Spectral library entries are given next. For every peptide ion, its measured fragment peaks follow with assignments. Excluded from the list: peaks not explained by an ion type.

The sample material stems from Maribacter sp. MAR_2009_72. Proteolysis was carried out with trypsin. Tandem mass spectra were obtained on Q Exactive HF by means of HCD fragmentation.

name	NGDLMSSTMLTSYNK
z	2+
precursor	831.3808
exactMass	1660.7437
129.102 : 30 y1-H2O
130.086 : 4 y1-NH3
136.076 : 10 imm Y
144.076 : 5 a2
147.112 : 8 y1
155.045 : 11 b2-NH3
172.072 : 70 b2
201.123 : 5 int. DL-CO
229.118 : 4 int. DL
244.129 : 6 y2-NH3
261.155 : 21 y2
269.087 : 9 b3-H2O
270.072 : 14 b3-NH3
286.139 : 8 int. GDL
287.099 : 100 b3
372.188 : 8 a4
382.172 : 5 b4-H2O
383.159 : 7 b4-NH3
400.182 : 30 b4
424.220 : 13 y3
503.229 : 3 a5
511.253 : 28 y4
514.198 : 6 b5-NH3
531.223 : 5 b5
612.298 : 34 y5
725.383 : 20 y6
856.423 : 15 y7
957.471 : 18 y8
1044.501 : 28 y9
1113.526 : 6 y10-H2O
1131.535 : 80 y10
1262.574 : 44 y11
1375.657 : 12 y12
//
Conf.: 99%

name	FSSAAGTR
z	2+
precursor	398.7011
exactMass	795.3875
60.045 : 3 imm S
115.087 : 2 int. AA-CO
120.081 : 100 imm F
131.082 : 3 int. SA-CO
141.066 : 2 int. SA-H2O
143.081 : 6 int. AA
159.077 : 3 int. SA
175.119 : 5 y1
200.102 : 4 int. AAG
207.113 : 24 a2
217.097 : 6 b2-H2O
235.107 : 11 b2
272.645 : 5 y6-H2O++
304.130 : 5 b3-H2O
316.161 : 3 y3-NH3
333.188 : 8 y3
404.226 : 18 y4
475.265 : 9 y5
562.294 : 28 y6
649.328 : 10 y7
//
Conf.: 99%